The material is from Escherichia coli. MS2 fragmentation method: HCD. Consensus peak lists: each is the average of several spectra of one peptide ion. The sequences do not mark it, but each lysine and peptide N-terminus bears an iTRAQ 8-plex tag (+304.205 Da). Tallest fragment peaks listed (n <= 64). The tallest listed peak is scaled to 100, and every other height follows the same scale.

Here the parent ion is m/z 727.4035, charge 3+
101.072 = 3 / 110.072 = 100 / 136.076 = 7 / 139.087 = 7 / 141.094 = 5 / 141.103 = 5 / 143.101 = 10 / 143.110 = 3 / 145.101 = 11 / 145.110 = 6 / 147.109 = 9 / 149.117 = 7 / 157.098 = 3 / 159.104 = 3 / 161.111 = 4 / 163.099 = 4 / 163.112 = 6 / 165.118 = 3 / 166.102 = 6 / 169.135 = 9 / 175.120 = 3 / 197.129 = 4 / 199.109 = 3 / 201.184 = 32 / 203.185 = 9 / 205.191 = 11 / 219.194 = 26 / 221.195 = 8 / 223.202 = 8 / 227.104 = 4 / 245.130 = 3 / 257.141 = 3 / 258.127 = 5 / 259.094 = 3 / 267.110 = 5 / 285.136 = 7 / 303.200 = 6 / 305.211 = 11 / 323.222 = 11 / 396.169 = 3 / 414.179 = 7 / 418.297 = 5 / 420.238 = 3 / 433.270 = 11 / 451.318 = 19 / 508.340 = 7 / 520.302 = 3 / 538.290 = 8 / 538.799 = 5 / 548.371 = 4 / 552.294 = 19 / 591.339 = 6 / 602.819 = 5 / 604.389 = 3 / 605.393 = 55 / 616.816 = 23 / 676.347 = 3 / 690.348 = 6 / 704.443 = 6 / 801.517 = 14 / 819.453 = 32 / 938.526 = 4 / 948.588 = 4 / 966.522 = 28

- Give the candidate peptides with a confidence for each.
  QSALDFHEFPVPGK (0.99)

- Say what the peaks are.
  101.07  Q immonium
110.07  H immonium
169.14  int. PV-CO
197.13  int. PV
245.13  int. FP
257.14  int. FH-CO
267.11  int. HE
285.14  int. FH
303.20  y3++
305.21  cleaved tag
396.17  int. FHE-H2O
414.18  int. FHE
433.27  b1
451.32  y1
508.34  y2
520.30  b2
552.29  b7++
591.34  b3
605.39  y3
616.82  b8++
690.35  b9++
801.52  y5
819.45  b5
938.53  a6
948.59  y6
966.52  b6

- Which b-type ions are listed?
  b1, b2, b3, b5, b6, b7, b8 and b9.

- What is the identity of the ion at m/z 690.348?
  The ion observed at m/z 690.348 is b9++. It represents the first 9 residues (QSALDFHEF), charge 2+.

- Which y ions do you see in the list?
  y1, y2, y3, y5 and y6.